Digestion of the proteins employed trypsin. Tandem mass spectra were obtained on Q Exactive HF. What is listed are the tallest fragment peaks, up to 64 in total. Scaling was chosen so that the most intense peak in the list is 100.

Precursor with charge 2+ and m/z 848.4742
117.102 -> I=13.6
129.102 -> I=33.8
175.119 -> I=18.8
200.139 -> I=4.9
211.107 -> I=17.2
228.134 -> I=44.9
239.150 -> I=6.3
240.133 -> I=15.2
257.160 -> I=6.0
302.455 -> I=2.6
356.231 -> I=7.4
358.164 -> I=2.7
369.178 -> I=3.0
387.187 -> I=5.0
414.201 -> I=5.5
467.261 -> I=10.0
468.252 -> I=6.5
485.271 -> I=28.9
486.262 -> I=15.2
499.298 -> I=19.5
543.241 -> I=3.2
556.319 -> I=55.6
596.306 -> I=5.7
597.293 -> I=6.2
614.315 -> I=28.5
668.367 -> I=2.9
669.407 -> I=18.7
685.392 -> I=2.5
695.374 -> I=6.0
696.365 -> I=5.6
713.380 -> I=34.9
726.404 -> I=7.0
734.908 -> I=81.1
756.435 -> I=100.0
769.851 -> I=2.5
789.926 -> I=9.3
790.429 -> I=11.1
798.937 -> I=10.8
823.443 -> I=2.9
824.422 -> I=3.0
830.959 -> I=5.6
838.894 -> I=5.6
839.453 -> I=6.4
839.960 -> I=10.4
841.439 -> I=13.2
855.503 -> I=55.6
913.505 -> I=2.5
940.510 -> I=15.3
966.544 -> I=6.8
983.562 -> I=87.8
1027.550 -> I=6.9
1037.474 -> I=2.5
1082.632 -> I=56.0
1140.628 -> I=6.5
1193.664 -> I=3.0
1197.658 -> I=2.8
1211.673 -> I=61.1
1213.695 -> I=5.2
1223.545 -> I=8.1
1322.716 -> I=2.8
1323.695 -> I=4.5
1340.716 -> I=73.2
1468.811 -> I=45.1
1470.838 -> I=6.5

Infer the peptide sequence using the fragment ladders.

At charge 2+, a precursor m/z of 848.4742 gives a neutral mass of 1694.934 Da.

y ions, from the C-terminus, starting at water plus a proton (19.018):
y1 175.119: +156.101 = R
y ion 499.298: +324.179 = an unresolved gap
y ion 556.319: +57.021 = G
y ion 669.407: +113.088 = L/I
y ion 756.435: +87.028 = S
y ion 855.503: +99.068 = V
y ion 983.562: +128.059 = Q
y ion 1082.632: +99.070 = V
y ion 1211.673: +129.041 = E
y ion 1340.716: +129.043 = E
y ion 1468.811: +128.095 = K
The gap from the last y ion to the whole peptide (MH+) is 227.13, which corresponds to a gap that fits A + R, or L/I + N, or Q + V (order open)

Reading from the N-terminal end, the b series starts at a proton (1.007):
b2 228.134: +227.127 = a gap that fits A + R, or L/I + N, or Q + V (order open)
b3 356.231: +128.097 = K
b4 485.271: +129.040 = E
b5 614.315: +129.044 = E
b6 713.380: +99.065 = V
b7 841.439: +128.059 = Q
b8 940.510: +99.071 = V
b10 1140.628: +200.118 = a gap that fits L/I + S, or T + V (order open)

The steps fix [gap 227.127]KEEVQVSLG[gap 324.179]R, where a mass stands for residues that they leave open. Mass does not tell L from I, so L stands for either.

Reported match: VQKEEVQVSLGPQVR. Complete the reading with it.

227.127 = VQ (calculated 227.127)
324.179 = PQV (calculated 324.180)
The whole peptide comes to 1694.932 Da, against 1694.934 measured.

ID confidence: confident
Ion assignments: 175.119 -> y1 | 499.298 -> y4 | 556.319 -> y5 | 669.407 -> y6 | 756.435 -> y7 | 855.503 -> y8 | 983.562 -> y9 | 1082.632 -> y10 | 1211.673 -> y11 | 1340.716 -> y12 | 1468.811 -> y13 | 734.908 -> y13²⁺ | 798.937 -> y14²⁺ | 228.134 -> b2 | 356.231 -> b3 | 485.271 -> b4 | 614.315 -> b5 | 713.380 -> b6 | 841.439 -> b7 | 940.510 -> b8 | 1140.628 -> b10 | 257.160 -> y2-NH3 | 966.544 -> y9-NH3 | 1193.664 -> y11-H2O | 1322.716 -> y12-H2O | 1323.695 -> y12-NH3 | 789.926 -> y14-H2O²⁺ | 790.429 -> y14-NH3²⁺ | 211.107 -> b2-NH3 | 467.261 -> b4-H2O | 596.306 -> b5-H2O | 597.293 -> b5-NH3 | 695.374 -> b6-H2O | 200.139 -> a2 | 839.960 -> precursor-NH3²⁺ | 369.178 -> KEE-H2O internal | 387.187 -> KEE internal